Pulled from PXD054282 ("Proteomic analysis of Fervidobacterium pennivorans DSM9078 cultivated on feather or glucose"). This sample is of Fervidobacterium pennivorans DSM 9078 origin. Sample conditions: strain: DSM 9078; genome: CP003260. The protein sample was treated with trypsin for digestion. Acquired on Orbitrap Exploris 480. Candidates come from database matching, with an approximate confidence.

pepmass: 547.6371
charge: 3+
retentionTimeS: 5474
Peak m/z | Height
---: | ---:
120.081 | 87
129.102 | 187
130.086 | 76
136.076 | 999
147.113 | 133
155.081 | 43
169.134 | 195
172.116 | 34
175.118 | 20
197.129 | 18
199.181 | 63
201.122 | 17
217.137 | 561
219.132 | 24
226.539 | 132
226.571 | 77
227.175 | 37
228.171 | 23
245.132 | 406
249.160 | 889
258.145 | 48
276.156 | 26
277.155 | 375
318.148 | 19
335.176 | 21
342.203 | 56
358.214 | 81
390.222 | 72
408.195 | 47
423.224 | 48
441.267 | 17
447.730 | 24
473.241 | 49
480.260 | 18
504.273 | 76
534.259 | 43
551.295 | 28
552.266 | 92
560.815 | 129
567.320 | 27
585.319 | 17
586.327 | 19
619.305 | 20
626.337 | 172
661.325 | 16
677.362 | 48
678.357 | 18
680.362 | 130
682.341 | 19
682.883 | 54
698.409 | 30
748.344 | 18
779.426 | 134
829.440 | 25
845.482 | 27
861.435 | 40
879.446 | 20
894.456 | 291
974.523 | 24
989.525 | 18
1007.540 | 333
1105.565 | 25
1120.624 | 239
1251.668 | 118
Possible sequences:
1. LYIMLLDVKEFEK (very strong)
Modifications: none; Calculated monoisotopic mass: 1639.8895 Da; Bonds covered: 11 of 12; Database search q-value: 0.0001; Protein match: Diguanylate cyclase (GGDEF) domain-containing protein (Ferpe_1667, H9UDY2); Observed mass: 1639.889 Da; Stretches of unproven order: L1-Y2
Marked peaks: 147.113 y1 | 276.156 y2 | 423.224 y3 | 552.266 y4 | 680.362 y5 | 779.426 y6 | 390.222 y6++ | 894.456 y7 | 447.730 y7++ | 1007.540 y8 | 504.273 y8++ | 1120.624 y9 | 560.815 y9++ | 1251.668 y10 | 626.337 y10++ | 682.883 y11++ | 277.155 b2 | 129.102 y1-H2O | 130.086 y1-NH3 | 258.145 y2-H2O | 534.259 y4-H2O | 989.525 y8-H2O | 249.160 a2 | 199.181 int. LL-CO | 217.137 int. IM-CO | 227.175 int. LL | 228.171 int. VK | 245.132 int. IM | 342.203 int. LLD | 358.214 int. IML | 408.195 int. YIM | 441.267 int. LLDV | 473.241 int. MLLD | 120.081 F immonium | 136.076 Y immonium